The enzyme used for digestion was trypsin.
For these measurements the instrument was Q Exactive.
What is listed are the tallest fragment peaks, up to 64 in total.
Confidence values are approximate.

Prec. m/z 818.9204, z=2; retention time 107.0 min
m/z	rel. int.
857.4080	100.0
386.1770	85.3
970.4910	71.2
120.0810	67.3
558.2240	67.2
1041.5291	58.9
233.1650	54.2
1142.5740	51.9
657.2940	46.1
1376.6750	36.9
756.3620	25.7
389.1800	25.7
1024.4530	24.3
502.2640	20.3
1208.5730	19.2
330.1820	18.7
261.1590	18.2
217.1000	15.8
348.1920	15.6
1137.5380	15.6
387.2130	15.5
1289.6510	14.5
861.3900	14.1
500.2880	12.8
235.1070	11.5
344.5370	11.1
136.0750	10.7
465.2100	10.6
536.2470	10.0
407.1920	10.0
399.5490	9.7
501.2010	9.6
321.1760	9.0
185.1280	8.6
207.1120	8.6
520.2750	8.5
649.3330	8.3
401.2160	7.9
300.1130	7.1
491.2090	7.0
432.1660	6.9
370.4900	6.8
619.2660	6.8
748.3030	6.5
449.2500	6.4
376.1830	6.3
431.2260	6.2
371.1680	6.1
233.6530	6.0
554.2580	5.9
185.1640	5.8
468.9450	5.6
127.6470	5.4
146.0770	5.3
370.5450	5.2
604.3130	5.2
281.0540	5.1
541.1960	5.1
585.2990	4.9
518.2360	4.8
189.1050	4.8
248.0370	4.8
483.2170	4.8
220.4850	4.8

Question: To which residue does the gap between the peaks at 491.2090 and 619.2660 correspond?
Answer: Spacing 128.0570 -> glutamine (Q), residue mass 128.0586.

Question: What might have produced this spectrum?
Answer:
#1 ICIVALYLEQDDGGK	almost certain, 99%

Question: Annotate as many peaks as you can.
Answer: y3 = 261.1590 | y4 = 376.1830 | y5 = 491.2090 | y6 = 619.2660 | y7 = 748.3030 | y8 = 861.3900 | y9 = 1024.4530 | y10 = 1137.5380 | y11 = 1208.5730 | b2 = 217.1000 | b3 = 330.1820 | b5 = 500.2880 | b12 = 1376.6750 | a2 = 189.1050 | imm. Y = 136.0750